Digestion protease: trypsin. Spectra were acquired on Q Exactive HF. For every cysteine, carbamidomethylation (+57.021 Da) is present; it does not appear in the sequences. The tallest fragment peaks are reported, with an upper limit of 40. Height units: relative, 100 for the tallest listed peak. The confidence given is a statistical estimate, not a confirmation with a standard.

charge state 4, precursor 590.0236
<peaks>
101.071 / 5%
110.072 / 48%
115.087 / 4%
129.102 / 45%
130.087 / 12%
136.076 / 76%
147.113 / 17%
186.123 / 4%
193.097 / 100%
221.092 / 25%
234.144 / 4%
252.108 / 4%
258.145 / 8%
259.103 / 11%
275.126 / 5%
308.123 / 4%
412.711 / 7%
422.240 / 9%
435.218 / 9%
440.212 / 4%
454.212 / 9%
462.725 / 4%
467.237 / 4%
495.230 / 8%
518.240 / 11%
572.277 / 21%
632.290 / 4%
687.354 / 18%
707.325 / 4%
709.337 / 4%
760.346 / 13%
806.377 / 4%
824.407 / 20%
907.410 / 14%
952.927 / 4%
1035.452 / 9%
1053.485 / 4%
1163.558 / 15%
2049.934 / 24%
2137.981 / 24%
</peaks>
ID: GYSPTHREEEYGKNHHNSSK
Conf.: probable
Mods: none; Monoisotopic mass: 2356.0581 Da; Explained intensity: 66%; Precursor neutral mass: 2356.065 Da; Order taken from the database: G1-Y2, P4-N14, N17-S18
Labelled peaks: a2 at 193.097 | imm. Y at 136.076 | imm. H at 110.072 | y1-H2O at 129.102 | b2 at 221.092 | y17 at 2049.934 | y5 at 572.277 | y1 at 147.113 | y1-NH3 at 130.087 | y4 at 435.218 | internal HH at 275.126 | b16-H2O 2+ at 952.927 | y2 at 234.144 | y8-H2O 2+ at 467.237 | internal NH at 252.108 | internal GK at 186.123 | y6 at 709.337 | b3 at 308.123